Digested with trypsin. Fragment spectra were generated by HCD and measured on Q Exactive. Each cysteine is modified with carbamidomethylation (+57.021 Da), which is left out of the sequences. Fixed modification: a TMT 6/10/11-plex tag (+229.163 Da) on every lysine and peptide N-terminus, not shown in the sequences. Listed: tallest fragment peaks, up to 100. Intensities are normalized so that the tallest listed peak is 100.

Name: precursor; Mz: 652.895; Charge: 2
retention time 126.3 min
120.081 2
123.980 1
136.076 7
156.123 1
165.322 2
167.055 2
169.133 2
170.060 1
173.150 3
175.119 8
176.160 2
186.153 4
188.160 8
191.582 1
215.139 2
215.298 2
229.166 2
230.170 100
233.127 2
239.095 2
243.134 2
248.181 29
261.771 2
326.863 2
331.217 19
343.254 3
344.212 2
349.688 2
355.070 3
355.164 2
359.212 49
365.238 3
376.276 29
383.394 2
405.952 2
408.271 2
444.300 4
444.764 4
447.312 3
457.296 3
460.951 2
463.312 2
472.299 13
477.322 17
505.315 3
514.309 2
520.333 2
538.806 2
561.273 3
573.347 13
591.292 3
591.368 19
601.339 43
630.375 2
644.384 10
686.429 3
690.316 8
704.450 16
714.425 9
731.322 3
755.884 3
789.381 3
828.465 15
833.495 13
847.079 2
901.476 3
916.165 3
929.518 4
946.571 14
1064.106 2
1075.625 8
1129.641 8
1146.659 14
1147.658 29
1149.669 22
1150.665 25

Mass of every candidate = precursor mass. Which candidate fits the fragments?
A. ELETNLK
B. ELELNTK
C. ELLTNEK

ELELNTK, listed as B. How many b and y ions match? 8 for A, 12 for B and 8 for C.

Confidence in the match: near certain, 99%
Peak identities:
376.276  y1 +K
477.322  y2 +T
591.368  y3 +N
704.450  y4 +L
833.495  y5 +E
946.571  y6 +L
359.212  b1 +E
472.299  b2 +L
601.339  b3 +E
714.425  b4 +L
828.465  b5 +N
929.518  b6 +T
686.429  y4-H2O
344.212  y4-NH3++
331.217  a1
444.300  a2
573.347  a3
644.384  p-NH3++
215.139  LE-CO internal
243.134  LE internal
230.170  cleaved tag